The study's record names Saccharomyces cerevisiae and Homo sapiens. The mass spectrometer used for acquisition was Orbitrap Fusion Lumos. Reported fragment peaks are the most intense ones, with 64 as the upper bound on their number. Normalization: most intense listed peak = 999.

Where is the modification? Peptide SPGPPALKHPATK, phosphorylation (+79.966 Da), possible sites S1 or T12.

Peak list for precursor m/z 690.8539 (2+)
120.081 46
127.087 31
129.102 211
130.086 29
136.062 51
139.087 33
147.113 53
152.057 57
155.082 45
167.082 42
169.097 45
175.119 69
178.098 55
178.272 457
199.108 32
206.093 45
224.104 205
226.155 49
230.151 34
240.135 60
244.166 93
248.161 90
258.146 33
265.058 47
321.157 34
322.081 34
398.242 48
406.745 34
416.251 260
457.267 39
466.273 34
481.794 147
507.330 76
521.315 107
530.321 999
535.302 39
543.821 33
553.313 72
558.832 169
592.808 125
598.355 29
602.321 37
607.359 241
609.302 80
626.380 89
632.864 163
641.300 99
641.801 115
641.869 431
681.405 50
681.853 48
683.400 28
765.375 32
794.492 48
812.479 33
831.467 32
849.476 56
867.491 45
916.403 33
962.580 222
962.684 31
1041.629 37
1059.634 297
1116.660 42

The peptide is S(ph)PGPPALKHPATK, with the modification on S1. Compatible with y4 at 416.251, y10 2+ at 530.321 and y10 at 1059.634: S1. Not compatible: T12.

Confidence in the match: confident
Identified fragments:
  127.09 internal-PG-CO
  129.10 y1-H2O
  130.09 y1-NH3
  147.11 y1
  155.08 internal-PG
  167.08 b2-H3PO4
  169.10 internal-PA
  224.10 b3-H3PO4
  230.15 y2-H2O
  248.16 y2
  265.06 b2
  321.16 b4-H3PO4
  322.08 b3
  398.24 y4-H2O
  416.25 y4
  481.79 y9 2+
  507.33 internal-PPALK
  521.32 y10-H2O 2+
  530.32 y10 2+
  535.30 y5-H2O
  553.31 y5
  558.83 y11 2+
  598.36 y12-H2O 2+
  607.36 y12 2+
  641.87 precursor-H3PO4 2+
  681.41 y6
  681.85 precursor-H2O 2+
  794.49 y7
  867.49 b9-H3PO4
  962.58 y9
  1041.63 y10-H2O
  1059.63 y10
  1116.66 y11